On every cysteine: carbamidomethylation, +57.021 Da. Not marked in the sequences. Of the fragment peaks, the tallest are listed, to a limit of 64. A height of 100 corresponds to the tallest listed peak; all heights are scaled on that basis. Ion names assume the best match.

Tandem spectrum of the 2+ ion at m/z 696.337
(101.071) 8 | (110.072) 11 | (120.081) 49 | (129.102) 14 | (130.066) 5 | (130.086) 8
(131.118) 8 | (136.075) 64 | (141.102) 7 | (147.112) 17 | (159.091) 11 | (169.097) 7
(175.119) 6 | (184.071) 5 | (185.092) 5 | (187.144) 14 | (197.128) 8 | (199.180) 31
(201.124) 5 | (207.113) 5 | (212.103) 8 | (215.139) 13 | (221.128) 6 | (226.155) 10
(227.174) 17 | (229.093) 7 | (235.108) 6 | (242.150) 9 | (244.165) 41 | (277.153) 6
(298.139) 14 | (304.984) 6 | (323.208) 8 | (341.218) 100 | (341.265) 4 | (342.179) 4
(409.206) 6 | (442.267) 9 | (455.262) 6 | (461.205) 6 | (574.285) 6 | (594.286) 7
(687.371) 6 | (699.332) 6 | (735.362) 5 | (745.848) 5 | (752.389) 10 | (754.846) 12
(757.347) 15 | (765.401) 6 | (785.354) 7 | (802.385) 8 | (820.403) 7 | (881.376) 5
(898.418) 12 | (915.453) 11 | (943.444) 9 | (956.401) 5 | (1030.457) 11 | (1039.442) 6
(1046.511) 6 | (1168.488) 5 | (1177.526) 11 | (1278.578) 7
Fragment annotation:
120.081	imm F
129.102	y1-H2O
130.086	y1-NH3
136.075	imm Y
147.112	y1
159.091	imm W
187.144	a2
197.128	b2-H2O
215.139	b2
409.206	y3
594.286	y5
757.347	y6
1030.457	y8
1177.526	y9
1278.578	y10
First choice: ITFSWYNAFDK, 99%
Elemental formula: C68H90N14O18
Explained intensity: 34%
Bond coverage: 7 of 10
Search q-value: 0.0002
Measured neutral mass: 1390.659 Da
Residues the ladder does not order: S4-W5, N7-A8, F9-D10

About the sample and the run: Peptides were produced with trypsin as the protease. MS instrument: Q Exactive HF-X | fragmentation: HCD.